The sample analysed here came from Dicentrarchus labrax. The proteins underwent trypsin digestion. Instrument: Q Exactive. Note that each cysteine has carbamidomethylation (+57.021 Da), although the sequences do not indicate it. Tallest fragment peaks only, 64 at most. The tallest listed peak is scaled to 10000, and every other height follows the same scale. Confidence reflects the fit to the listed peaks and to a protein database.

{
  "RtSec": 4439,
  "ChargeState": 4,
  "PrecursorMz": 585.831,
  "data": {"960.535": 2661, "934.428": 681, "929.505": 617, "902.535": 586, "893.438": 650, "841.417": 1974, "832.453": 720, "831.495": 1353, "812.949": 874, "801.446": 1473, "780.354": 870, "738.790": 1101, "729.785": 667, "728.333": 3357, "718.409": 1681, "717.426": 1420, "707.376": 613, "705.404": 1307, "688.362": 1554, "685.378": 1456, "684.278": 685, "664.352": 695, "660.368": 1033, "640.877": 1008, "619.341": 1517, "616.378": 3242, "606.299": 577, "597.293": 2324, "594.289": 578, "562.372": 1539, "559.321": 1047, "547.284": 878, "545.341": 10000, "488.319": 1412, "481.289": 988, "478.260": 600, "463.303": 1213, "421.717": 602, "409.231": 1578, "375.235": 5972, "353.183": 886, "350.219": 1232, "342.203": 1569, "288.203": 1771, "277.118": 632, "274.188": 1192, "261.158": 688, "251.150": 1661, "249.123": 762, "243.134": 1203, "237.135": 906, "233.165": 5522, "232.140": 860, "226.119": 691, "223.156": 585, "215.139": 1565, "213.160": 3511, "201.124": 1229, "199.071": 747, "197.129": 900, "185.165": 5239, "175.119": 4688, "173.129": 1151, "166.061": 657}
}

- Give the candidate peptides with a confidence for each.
  IVIHVKPDQHIEVDTAGITVR
Probability: 0.99
Other contenders: n/a

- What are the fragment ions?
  [(545.341, "y5"), (375.235, "y3"), (185.165, "a2"), (175.119, "y1"), (213.160, "b2"), (616.378, "y6"), (251.150, "int. IH"), (342.203, "int. IEV"), (215.139, "int. IT"), (562.372, "b5"), (717.426, "y7"), (488.319, "y4"), (705.404, "b12^2"), (350.219, "int. VIH"), (201.124, "int. TV"), (463.303, "b4"), (243.134, "int. IE"), (274.188, "y2"), (173.129, "int. TV-CO"), (640.877, "b11^2"), (237.135, "int. HV"), (197.129, "int. IT-H2O"), (832.453, "y8"), (223.156, "int. IH-CO")]

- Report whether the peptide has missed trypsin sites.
  Zero.

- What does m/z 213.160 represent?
  The signal at m/z 213.160 corresponds to b2, namely the first 2 residues (IV), charge 1+.

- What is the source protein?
  Inter-alpha-trypsin inhibitor heavy chain 3b, tandem duplicate 1 (LOC127372346, A0A8P4KPX1), residues 766 to 786.

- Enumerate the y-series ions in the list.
  y1, y2, y3, y4, y5, y6, y7 and y8.